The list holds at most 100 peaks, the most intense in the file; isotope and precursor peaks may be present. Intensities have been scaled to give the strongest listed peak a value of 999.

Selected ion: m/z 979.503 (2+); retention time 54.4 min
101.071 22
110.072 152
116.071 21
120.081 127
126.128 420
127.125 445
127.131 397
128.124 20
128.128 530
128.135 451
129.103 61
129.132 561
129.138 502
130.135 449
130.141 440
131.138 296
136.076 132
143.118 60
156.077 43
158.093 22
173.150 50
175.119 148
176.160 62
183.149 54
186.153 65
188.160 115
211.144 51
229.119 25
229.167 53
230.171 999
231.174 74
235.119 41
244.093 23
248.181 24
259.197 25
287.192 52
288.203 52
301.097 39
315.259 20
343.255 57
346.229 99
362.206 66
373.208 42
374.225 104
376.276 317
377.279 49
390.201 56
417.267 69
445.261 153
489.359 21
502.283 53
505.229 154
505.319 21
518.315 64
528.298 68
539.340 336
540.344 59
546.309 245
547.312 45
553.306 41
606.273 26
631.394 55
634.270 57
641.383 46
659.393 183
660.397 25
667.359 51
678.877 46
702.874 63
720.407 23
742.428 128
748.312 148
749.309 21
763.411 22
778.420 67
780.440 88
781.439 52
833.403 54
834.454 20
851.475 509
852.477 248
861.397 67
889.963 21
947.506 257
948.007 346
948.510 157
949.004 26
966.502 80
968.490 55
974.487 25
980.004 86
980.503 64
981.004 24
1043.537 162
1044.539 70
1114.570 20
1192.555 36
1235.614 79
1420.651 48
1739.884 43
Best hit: [+229.1629]-GSATLM[+15.9949]WDAPLLD[-18.0106]GGAR (fair, 80%); [+229.1629]-GSATLMW[+15.9949]DAPLLD[-18.0106]GGAR (speculative, 5%)
Too few site-determining ions to place the modification firmly.
Protein: Titin (Ttn, A2ASS6); Residues: 30252-30268; Organism: Mus musculus
Assignments (top candidate): tag ion 230.171, reporter 129.132, reporter 128.128, y9 851.475, reporter 129.138, reporter 128.135, reporter 130.135, reporter 127.125, reporter 130.141, reporter 126.128, reporter 127.131, precursor-CH4SO++ M+1 948.007, reporter 131.138, precursor-CH4SO++ 947.506, y9 M+1 852.477, b4 546.309, b5 659.393, b8-CH4SO 1043.537, precursor-CH4SO++ M+2 948.510, b3 445.261, y1 175.119, b6-CH4SO 742.428, b2 374.225, a2 346.229, y8 780.440, y10 966.502, y12-CH4SO 1235.614, tag ion M+1 231.174, b8-CH4SO M+1 1044.539, a3 417.267, b4-H2O 528.298, a4 518.315, a5 631.394, b1 287.192, y8 M+1 781.439, b5-H2O 641.383, b4 M+1 547.312, int. SATL 373.208, precursor-CH4SO++ M+3 949.004, a1 259.197, b5 M+1 660.397, y8-NH3 763.411, y1-NH3 158.093, y9-NH3 834.454, reporter 128.124, b9-CH4SO 1114.570

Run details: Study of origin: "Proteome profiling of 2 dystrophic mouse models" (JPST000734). This one is from Mus musculus. Peptides were produced with trypsin as the protease. Mass spectrometer Q Exactive, fragmentation HCD.